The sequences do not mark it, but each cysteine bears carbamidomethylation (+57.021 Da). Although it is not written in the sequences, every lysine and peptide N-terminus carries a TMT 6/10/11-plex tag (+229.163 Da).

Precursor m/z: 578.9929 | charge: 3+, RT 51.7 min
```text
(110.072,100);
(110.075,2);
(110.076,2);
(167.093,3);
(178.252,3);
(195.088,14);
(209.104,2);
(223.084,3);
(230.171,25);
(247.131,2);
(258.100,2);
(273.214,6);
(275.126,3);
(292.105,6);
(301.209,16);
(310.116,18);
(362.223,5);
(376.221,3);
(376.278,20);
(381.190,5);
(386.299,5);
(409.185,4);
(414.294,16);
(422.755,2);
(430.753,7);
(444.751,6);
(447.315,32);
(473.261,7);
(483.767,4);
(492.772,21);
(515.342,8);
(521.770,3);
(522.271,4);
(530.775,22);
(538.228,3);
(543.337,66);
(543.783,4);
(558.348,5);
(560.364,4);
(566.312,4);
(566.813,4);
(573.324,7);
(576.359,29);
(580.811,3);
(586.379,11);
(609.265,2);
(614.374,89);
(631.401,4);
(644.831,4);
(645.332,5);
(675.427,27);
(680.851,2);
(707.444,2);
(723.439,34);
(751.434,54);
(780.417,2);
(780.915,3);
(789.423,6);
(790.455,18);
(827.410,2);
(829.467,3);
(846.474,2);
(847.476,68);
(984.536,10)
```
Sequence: AIEAHHGDVEAK
Estimated probability: 0.99
Runners-up: n/a
Mods: only the fixed ones; Chemical formula: C70[13C]8H125N19[15N]2O23; Precursor mass error: +5.9 ppm; Bond coverage: 11 of 11; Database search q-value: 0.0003; Organism: Desulfitobacterium hafniense; Precursor neutral mass: 1733.957 Da; Order not shown by the fragments: none
Peak annotations: immonium H = 110.072; int(HG-CO) = 167.093; int(HG) = 195.088; int(AH) = 209.104; cleaved tag = 230.171; int(HH-CO) = 247.131; a(1) = 273.214; int(HH) = 275.126; b(1) = 301.209; int(HGD) = 310.116; b(5)(2+) = 376.221; y(1) = 376.278; a(2) = 386.299; int(HGDV) = 409.185; b(2) = 414.294; b(6)(2+) = 444.751; y(2) = 447.315; b(7)(2+) = 473.261; y(7)-H2O(2+) = 483.767; y(7)(2+) = 492.772; a(3) = 515.342; b(8)-H2O(2+) = 521.770; b(8)-H2O(2+) M+1 = 522.271; b(8)(2+) = 530.775; b(3) = 543.337; y(3)-H2O = 558.348; y(3) = 576.359; a(4) = 586.379; b(4) = 614.374; b(10)(2+) = 644.831; b(10)(2+) M+1 = 645.332; y(4) = 675.427; a(5) = 723.439; b(5) = 751.434; y(5) = 790.455; y(6)-H2O = 829.467; y(6) = 847.476; y(7) = 984.536

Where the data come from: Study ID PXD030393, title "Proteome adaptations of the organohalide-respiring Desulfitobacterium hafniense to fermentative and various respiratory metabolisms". The specimen is from Desulfitobacterium hafniense DCB-2. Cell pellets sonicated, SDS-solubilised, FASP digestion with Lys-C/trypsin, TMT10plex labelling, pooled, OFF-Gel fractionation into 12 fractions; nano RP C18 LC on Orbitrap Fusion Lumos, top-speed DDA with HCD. The sample: strain: DCB-2; material: cells; extract: OFF-Gel peptide fraction; fraction: 05. Digestion enzyme: trypsin. Fragmentation: HCD; instrument: Orbitrap Fusion Lumos.